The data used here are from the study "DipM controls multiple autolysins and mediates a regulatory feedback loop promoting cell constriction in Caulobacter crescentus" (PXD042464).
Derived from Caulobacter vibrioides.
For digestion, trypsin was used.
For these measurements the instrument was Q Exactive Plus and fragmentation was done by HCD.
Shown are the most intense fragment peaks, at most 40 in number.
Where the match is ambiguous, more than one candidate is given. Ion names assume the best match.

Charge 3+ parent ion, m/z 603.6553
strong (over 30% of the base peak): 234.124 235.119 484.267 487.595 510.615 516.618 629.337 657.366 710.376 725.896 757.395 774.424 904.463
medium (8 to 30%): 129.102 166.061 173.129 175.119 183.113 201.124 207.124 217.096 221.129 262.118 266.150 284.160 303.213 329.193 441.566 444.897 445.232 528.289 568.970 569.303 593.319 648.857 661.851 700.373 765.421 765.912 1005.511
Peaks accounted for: 303.213 (y2 +RK); 657.366 (y12^2); 725.896 (y13^2 +H); 484.267 (y13^3); 774.424 (y14^2 +P); 516.618 (y14^3); 262.118 (b2 +NF); 129.102 (y1-18); 648.857 (y12-17^2); 765.421 (y14-18^2); 765.912 (y14-17^2); 234.124 (a2)
Potential peptides:
1. NFPHGLGQISRPSDRK: 90%
PTMs: none
Elemental formula: C78H125N27O23
Calculated monoisotopic mass: 1807.9442 Da
Explained intensity: 43%
Bond coverage: 4 of 15
Protein: beta-glucosidase (CCNA_03149, A0A0H3CBJ4)
Position in protein: 94-109
Organism: Caulobacter vibrioides
Probable co-eluting peptide: VTTFGATAQPGR [z=2] - 175.119 (y1); 201.124 (b2); 329.193 (y3); 528.289 (y5); 629.337 (y6); 700.373 (y7); 757.395 (y8); 904.463 (y9); 1005.511 (y10)